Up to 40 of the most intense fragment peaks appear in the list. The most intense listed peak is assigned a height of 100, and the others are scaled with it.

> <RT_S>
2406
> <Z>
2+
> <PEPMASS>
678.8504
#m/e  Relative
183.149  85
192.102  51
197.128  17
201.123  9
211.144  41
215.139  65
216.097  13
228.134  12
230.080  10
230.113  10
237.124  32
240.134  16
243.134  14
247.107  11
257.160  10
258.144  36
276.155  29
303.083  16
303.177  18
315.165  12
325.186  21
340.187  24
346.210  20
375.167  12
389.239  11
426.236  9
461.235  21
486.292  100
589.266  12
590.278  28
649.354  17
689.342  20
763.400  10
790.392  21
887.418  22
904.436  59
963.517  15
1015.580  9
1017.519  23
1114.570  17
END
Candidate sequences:
* ELPLNTVEDAQK | high, 90%
Molecular formula: C58H97N15O22 | Calculated monoisotopic mass: 1355.6933 Da | Precursor mass error: -5.2 ppm | Matched intensity: 43% | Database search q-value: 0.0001 | Protein match: Dynein heavy chain (LMXM_14_1060, E9APV2) | Location: 12-23 | Observed mass: 1355.686 Da | Order not fixed by the main ion series: E1-L2, A10-K12
Explained peaks: [(215.139, "a2"), (243.134, "b2"), (257.160, "y2-H2O"), (258.144, "y2-NH3"), (315.165, "internal NTV"), (325.186, "internal PLN"), (340.187, "b3"), (346.210, "y3"), (426.236, "internal PLNT"), (461.235, "y4"), (590.278, "y5"), (689.342, "y6"), (790.392, "y7"), (887.418, "y8-NH3"), (904.436, "y8"), (1017.519, "y9"), (1114.570, "y10")]

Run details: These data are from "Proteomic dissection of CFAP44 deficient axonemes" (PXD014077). Sample origin: Leishmania mexicana MHOM/GT/2001/U1103. Conditions of this sample: strain: MHOM/GT/2001/U1103 Cas9 T7; material: flagellar skeletons (axonemes) of promastigotes; genotype: parental (Cas9 T7); extract: detergent- and salt-insoluble flagellar skeleton fraction. Enzyme used for proteolysis: trypsin. Spectra were acquired by HCD fragmentation; the instrument was Q Exactive.